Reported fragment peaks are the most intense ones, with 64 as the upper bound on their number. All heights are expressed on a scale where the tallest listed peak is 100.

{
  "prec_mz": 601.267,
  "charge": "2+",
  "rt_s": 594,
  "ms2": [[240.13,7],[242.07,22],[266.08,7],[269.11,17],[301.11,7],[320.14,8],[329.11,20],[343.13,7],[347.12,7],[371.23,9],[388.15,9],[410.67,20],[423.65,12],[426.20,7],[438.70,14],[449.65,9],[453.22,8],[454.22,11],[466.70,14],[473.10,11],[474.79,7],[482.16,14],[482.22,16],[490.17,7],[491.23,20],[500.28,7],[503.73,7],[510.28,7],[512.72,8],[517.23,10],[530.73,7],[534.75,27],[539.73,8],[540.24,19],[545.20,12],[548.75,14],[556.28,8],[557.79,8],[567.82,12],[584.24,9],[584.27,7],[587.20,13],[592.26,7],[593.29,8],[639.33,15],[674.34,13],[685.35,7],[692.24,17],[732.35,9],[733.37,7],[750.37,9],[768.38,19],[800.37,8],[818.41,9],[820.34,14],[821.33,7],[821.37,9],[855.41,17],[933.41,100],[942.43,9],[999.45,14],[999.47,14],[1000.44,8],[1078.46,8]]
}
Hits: {"DSGSSEEKLYS": "confident"}
Modified residues: none; Elemental formula: C49H76N12O23; Monoisotopic mass: 1200.5146 Da; Source protein: Osteopontin (Spp1, P10923); Organism: Mus musculus
Identified fragments: b9 933.41, y10-H2O^2 534.75, b3-H2O 242.07, b4-H2O 329.11, y9-H2O^2 491.23, b8^2 410.67, b10-NH3^2 540.24, y6 768.38, y2 269.11, y7 855.41, b7 692.24, y5 639.33, b10^2 548.75, b8 820.34, y9 999.47, EKL internal 371.23, y8 942.43, y6-H2O 750.37, b10-H2O^2 539.73, b10-H2O 1078.46, precursor-H2O^2 592.26, b4 347.12, y4 510.28

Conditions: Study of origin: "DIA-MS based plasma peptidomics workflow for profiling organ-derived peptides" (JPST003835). The sample originates from Mus musculus. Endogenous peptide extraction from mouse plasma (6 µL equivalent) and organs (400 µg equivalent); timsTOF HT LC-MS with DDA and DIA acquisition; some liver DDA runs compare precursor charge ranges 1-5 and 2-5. The sample: material: plasma; extract: endogenous peptide extract. The samples were not digested with a protease. Acquired on timsTOF HT.